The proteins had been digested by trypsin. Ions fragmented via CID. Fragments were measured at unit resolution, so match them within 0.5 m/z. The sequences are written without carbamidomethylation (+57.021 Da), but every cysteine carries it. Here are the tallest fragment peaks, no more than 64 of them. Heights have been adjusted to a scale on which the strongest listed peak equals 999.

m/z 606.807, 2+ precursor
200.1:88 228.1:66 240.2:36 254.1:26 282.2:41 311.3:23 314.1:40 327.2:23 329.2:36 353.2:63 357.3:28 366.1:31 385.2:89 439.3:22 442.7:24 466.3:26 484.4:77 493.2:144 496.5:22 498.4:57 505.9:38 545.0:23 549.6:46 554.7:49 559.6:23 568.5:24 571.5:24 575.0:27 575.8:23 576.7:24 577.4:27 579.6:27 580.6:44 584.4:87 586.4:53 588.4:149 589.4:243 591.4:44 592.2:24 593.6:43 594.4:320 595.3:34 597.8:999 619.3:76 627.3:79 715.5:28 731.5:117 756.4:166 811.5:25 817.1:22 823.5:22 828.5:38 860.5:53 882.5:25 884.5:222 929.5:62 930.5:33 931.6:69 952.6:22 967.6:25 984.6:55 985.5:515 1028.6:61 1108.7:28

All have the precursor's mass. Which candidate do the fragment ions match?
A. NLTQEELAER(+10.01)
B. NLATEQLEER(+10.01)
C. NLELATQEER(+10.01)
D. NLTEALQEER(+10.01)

The peptide is NLTQEELAER(+10.01) (A). The number of matched b and y ions is 16 for A, 6 for B, 8 for C and 10 for D.

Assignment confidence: confident
Fragment ions:
a2: 200.1
b2: 228.1
b3-18: 311.3
y2: 314.1
b3: 329.2
y3: 385.2
b4-18: 439.3
y8^2+: 493.2
y4: 498.4
b5: 586.4
prec-18^2+: 597.8
y5: 627.3
b6: 715.5
y6: 756.4
b7-17: 811.5
b7: 828.5
b8-17: 882.5
y7: 884.5
y8: 985.5
b9: 1028.6